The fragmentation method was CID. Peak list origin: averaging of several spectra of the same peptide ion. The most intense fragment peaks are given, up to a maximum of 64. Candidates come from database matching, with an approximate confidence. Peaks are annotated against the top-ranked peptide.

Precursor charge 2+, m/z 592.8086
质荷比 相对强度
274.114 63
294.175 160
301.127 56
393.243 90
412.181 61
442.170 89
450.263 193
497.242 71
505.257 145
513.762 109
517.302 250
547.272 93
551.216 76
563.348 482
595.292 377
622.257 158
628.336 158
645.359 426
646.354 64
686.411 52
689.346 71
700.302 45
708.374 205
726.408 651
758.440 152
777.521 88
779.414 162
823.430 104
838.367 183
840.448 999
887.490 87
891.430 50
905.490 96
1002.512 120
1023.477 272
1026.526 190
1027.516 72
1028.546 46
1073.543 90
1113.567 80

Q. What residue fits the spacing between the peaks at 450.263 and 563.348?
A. Gap of 113.085 observed, consistent with residue mass 113.084 for leucine or isoleucine (L/I).

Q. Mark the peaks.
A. 294.175 (y2+), 393.243 (y3+), 450.263 (y4+), 563.348 (y5+), 726.408 (y6+), 840.448 (y7+), 1026.526 (y8+), 513.762 (y8++), 1113.567 (y9+), 622.257 (b5+), 891.430 (b8+), 823.430 (y7-NH3+), 505.257 (y8-NH3++), 442.170 (b4-NH3+), 274.114 (internal SW), 301.127 (internal WN), 551.216 (internal SWNY), 1027.516 (y8+ 13C)

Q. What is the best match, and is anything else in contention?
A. ASWNYIGVFK [confident, 99%]

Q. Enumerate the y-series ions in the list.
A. y2, y3, y4, y5, y6, y7, y8 and y9.

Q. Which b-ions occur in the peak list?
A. b5 and b8.

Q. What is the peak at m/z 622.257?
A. The peak at m/z 622.257 comes from b5+, that is, the first 5 residues (ASWNY), charge 1+.